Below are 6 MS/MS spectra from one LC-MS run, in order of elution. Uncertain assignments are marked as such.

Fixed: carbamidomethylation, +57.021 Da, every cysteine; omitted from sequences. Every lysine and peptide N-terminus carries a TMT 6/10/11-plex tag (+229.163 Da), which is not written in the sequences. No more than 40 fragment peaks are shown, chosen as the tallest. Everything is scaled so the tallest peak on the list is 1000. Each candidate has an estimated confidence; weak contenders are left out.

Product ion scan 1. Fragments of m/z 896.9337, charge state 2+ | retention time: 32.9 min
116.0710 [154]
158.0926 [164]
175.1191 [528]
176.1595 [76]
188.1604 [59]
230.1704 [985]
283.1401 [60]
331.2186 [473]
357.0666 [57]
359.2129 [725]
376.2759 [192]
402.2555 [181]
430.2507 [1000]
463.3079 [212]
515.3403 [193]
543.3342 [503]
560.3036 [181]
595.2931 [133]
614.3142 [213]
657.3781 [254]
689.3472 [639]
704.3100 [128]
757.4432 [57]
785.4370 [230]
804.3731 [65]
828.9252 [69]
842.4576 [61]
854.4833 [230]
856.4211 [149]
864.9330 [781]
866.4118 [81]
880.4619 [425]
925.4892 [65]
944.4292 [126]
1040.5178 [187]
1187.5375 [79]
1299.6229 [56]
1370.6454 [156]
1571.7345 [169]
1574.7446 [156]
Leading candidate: EAINQGM[+15.9949]DEE[+14.0157]LER [toss-up, 45%]; EAINQGM[+15.9949]DEELE[+14.0157]R [toss-up, 45%]; anything else [long shot, 10%]
Taxon: Mus musculus | Precursor neutral mass: 1791.853 Da
Labelled peaks for the leading candidate: 158.0926: y1-17, 175.1191: y1, 230.1704: tag ion, 331.2186: a1, 359.2129: b1, 402.2555: a2, 430.2507: b2, 515.3403: a3, 543.3342: b3, 560.3036: y4, 657.3781: b4, 689.3472: y5, 757.4432: a5, 785.4370: b5, 804.3731: y6, 842.4576: b6, 864.9330: precursor-64^2+, 925.4892: b7-64, 944.4292: y8-64, 1040.5178: b8-64, 1299.6229: y11-64

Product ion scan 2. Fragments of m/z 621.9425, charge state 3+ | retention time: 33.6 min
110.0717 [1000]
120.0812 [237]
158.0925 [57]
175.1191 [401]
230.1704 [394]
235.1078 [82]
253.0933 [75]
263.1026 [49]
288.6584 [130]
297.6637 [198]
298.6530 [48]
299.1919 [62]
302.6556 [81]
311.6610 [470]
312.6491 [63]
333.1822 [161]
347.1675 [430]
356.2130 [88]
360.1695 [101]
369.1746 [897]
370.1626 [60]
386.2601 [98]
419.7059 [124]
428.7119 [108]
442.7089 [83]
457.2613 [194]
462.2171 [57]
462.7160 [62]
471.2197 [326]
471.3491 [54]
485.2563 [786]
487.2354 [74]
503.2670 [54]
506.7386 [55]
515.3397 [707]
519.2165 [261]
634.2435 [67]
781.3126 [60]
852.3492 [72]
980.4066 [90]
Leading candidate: S[-18.0106]GEHDFGAAFDGDGDR [very likely, 85%]; anything else [long shot, 15%]
Formula: C76[13C]4H111N22[15N]O29 | Cleavages seen: 13 of 15 | Taxon: Mus musculus | Precursor neutral mass: 1862.806 Da | Residues whose order the peaks leave open: G12-D13, G14-D15
Labelled peaks: 110.0717: imm H, 120.0812: imm F, 158.0925: y1-17, 175.1191: y1, 230.1704: tag ion, 235.1078: int. DF-28, 253.0933: int. HD, 263.1026: int. DF, 299.1919: b1, 302.6556: b4-18^2+, 311.6610: b4^2+, 347.1675: y3, 356.2130: b2, 360.1695: b5-18^2+, 369.1746: b5^2+, 442.7089: b6^2+, 457.2613: a3, 462.2171: b7-18^2+, 462.7160: b7-18^2+ M+1, 471.2197: b7^2+, 485.2563: b3, 506.7386: b8^2+, 519.2165: y5, 634.2435: y6, 781.3126: y7, 852.3492: y8, 980.4066: y10

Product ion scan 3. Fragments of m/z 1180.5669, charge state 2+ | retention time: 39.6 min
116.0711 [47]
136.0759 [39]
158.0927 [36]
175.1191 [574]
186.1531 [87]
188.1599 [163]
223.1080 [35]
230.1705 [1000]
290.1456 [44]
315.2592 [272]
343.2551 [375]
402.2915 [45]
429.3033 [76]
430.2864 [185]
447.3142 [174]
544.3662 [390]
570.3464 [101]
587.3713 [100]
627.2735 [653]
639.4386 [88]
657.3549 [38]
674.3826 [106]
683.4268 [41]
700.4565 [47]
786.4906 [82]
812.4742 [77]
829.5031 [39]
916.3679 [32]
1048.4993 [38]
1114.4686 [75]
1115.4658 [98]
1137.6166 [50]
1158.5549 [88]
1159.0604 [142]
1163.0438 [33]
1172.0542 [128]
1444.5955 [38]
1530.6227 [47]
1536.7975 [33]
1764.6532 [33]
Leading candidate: LSRLESGGTNPTSSDSYSDR isolated at M+2 [toss-up, 50%]; LSRLESGGTN[+0.9840]PTSSDSYSDR isolated at M+1 [long shot, 30%]; anything else [long shot, 20%]
Precursor neutral mass: 2359.119 Da (M+2 peak)
Labelled peaks for the leading candidate: 136.0759: imm Y, 158.0927: y1-17, 175.1191: y1, 230.1705: tag ion, 290.1456: y2, 315.2592: a1, 343.2551: b1, 402.2915: a2, 430.2864: b2, 627.2735: y5, 916.3679: y8, 1114.4686: y10, 1115.4658: y10 M+1, 1530.6227: y15

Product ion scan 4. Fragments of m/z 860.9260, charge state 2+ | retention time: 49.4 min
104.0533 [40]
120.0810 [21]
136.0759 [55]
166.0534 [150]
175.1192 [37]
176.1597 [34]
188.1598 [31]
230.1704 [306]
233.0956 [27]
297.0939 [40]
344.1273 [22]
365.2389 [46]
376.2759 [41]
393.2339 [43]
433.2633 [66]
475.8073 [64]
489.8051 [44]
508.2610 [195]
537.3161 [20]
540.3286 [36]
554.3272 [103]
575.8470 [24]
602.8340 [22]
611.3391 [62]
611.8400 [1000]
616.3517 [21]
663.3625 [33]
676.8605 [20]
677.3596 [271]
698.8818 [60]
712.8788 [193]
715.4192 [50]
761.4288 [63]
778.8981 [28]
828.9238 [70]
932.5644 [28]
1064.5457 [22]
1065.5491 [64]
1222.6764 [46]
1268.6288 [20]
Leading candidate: YDKIEDMAMM[+15.9949] [very likely, 90%]; YDKIEDMAM[+15.9949]M [long shot, 5%]
Formula: C68[13C]8H123N13[15N]2O23S3 | Cleavages seen: 7 of 9 | Precursor neutral mass: 1719.837 Da | Residues whose order the peaks leave open: K3-E5
Labelled peaks for the leading candidate: 104.0533: imm M, 136.0759: imm Y, 166.0534: y1, 230.1704: tag ion, 233.0956: y2-64, 297.0939: y2, 365.2389: a1, 393.2339: b1, 508.2610: b2, 554.3272: b5^2+, 602.8340: b6-18^2+, 611.8400: b6^2+, 677.3596: b7^2+, 712.8788: b8^2+, 715.4192: int. DKIE, 828.9238: precursor-64^2+, 1222.6764: b6

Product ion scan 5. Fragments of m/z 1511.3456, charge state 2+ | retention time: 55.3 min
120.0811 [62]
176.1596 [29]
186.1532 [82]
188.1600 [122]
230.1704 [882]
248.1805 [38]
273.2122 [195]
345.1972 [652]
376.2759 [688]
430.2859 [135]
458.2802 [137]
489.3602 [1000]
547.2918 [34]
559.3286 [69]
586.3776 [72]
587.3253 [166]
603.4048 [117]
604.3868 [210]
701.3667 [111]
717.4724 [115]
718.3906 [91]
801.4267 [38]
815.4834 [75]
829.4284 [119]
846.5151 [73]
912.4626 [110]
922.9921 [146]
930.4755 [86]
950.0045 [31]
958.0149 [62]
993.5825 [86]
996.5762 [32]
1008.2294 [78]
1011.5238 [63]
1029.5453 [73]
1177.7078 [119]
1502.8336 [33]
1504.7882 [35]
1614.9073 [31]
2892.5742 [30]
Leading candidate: DIENQTVLKDNDAIFEIDIK isolated at M+1 [near certain, 99%]
Formula: C126[13C]12H225N28[15N]3O43 | Cleavages seen: 16 of 19 | Taxon: Mus musculus | Precursor neutral mass: 3020.677 Da (M+1 peak) | Residues whose order the peaks leave open: L8-D10, N11-D12
Labelled peaks: 120.0811: imm F, 230.1704: tag ion, 345.1972: b1, 376.2759: y1, 430.2859: a2, 458.2802: b2, 489.3602: y2, 559.3286: a3, 586.3776: y3-18, 587.3253: b3, 604.3868: y3, 701.3667: b4, 717.4724: y4, 801.4267: a5, 829.4284: b5, 846.5151: y5, 912.4626: b6-18, 930.4755: b6, 958.0149: b13^2+, 993.5825: y6, 996.5762: y13^2+, 1011.5238: b7-18, 1029.5453: b7, 1177.7078: y8, 1504.7882: y11-17, 1614.9073: b10

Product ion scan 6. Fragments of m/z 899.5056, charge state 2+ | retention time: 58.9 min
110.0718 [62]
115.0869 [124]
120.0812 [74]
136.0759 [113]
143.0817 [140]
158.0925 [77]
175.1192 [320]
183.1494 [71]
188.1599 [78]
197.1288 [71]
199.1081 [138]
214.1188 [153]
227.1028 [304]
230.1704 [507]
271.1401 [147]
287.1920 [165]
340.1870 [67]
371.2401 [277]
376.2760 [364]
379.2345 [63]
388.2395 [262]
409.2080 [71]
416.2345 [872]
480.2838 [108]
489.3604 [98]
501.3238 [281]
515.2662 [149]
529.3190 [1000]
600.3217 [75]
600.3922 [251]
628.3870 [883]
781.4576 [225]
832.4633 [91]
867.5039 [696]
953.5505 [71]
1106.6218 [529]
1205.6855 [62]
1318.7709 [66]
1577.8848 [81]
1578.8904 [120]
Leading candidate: GELVPLDTVLD[-18.0106]M[+15.9949]LR [long shot, 35%]; anything else [likely, 65%]
Precursor neutral mass: 1796.997 Da
Labelled peaks: 158.0925: y1-17, 175.1192: y1, 197.1288: int. VP, 230.1704: tag ion, 287.1920: b1, 371.2401: y3-64, 388.2395: a2, 416.2345: b2, 501.3238: a3, 529.3190: b3, 600.3922: a4, 628.3870: b4, 781.4576: y7-64, 867.5039: precursor-64^2+, 953.5505: b7, 1106.6218: y10-64, 1205.6855: y11-64, 1318.7709: y12-64

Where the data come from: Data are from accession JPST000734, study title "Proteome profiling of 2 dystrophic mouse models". Derived from Mus musculus. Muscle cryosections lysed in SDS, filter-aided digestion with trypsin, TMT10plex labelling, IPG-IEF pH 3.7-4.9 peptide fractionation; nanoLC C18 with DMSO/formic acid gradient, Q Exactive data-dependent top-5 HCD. Digestion was done with trypsin. How were the spectra acquired? On Q Exactive, using HCD.